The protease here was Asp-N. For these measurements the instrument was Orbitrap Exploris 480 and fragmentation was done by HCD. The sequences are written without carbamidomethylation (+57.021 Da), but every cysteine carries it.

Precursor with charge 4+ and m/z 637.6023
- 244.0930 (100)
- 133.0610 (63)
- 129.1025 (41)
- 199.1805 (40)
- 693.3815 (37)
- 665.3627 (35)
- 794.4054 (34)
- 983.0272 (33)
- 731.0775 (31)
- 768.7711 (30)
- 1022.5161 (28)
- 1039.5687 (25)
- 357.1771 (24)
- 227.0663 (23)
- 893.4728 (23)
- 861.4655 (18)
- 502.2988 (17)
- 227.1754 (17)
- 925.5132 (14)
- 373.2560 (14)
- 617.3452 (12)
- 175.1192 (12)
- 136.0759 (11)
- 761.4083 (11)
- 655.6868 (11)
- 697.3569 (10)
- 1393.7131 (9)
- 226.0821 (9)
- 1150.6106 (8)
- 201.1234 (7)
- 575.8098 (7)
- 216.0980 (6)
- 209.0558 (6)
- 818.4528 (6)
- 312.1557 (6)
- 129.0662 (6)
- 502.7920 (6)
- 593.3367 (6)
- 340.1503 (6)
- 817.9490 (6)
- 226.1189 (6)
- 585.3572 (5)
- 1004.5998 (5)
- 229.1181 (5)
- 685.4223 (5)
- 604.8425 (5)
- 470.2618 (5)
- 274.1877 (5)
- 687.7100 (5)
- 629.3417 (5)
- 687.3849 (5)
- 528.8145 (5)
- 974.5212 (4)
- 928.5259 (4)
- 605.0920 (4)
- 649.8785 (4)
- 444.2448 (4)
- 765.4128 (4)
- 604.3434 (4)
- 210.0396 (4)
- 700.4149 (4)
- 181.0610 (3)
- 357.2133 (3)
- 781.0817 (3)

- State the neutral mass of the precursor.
  Evaluating 4 × (m/z − 1.00728) gives 2546.380 Da.

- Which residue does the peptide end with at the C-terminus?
  Arginine (R).

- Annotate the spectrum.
  175.1192 = y1; 274.1877 = y2; 373.2560 = y3; 502.2988 = y4; 665.3627 = y5; 794.4054 = y6; 893.4728 = y7; 1022.5161 = y8; 1150.6106 = y9; 575.8098 = y9²⁺; 1393.7131 = y11; 697.3569 = y11²⁺; 761.4083 = y12²⁺; 817.9490 = y13²⁺; 861.4655 = y14²⁺; 925.5132 = y15²⁺; 617.3452 = y15³⁺; 983.0272 = y16²⁺; 655.6868 = y16³⁺; 1039.5687 = y17²⁺; 693.3815 = y17³⁺; 731.0775 = y18³⁺; 768.7711 = y19³⁺; 244.0930 = b2; 357.1771 = b3; 470.2618 = b4; 974.5212 = y16-NH3²⁺; 226.0821 = b2-H2O; 227.0663 = b2-NH3; 340.1503 = b3-NH3; 216.0980 = a2; 199.1805 = internal-LI-CO; 201.1234 = internal-SL; 227.1754 = internal-LI; 229.1181 = internal-ID; 357.2133 = internal-IDK; 444.2448 = internal-IDKS; 136.0759 = imm(Y); 818.4528 = y13²⁺ M+1

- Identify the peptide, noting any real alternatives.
  DQLIIDKSLKGWKEVEYEVVR [99%]

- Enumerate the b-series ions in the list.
  b2, b3 and b4.

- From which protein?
  Beta-galactosidase (LOC113504558, A0A7E5WQU6), residues 1276 to 1296 (shared; other genes: 1).